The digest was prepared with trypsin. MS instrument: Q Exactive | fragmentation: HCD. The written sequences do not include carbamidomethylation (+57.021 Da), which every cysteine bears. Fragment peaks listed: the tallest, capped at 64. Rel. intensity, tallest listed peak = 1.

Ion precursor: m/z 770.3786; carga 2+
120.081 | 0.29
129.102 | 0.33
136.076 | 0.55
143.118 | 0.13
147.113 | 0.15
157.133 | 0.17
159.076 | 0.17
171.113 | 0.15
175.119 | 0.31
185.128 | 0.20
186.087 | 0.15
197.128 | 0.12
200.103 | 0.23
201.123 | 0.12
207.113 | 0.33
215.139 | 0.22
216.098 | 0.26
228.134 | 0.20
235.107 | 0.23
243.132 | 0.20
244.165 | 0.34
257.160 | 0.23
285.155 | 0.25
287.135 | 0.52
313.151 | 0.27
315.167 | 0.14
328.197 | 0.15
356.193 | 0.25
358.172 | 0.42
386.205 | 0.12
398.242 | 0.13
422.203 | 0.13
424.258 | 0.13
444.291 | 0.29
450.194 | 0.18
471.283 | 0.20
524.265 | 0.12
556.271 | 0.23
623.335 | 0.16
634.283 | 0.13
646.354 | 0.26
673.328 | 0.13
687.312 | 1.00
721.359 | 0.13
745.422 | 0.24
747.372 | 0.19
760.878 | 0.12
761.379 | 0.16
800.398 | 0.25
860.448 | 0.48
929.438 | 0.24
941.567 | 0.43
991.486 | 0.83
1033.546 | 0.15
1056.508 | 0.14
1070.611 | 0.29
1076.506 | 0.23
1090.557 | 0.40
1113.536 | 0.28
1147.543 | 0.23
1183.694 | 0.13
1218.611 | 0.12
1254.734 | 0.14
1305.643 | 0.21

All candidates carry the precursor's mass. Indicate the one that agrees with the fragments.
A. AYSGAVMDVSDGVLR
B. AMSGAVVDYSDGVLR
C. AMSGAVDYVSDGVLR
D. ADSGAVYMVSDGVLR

AYSGAVMDVSDGVLR (A). b and y ions that find a matching peak: 11 for A, 3 for B, 4 for C and 4 for D.

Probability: 99%
Peaks accounted for:
136.076 → Imm-Y
175.119 → y1+
207.113 → a2+
216.098 → int. SGA
228.134 → int. GAV
235.107 → b2+
315.167 → int. SGAV
422.203 → a5+
444.291 → y4+
450.194 → b5+
646.354 → y6+
745.422 → y7+
761.379 → precursor-H2O++
860.448 → y8+
991.486 → y9+
1090.557 → y10+
1218.611 → y12+
1305.643 → y13+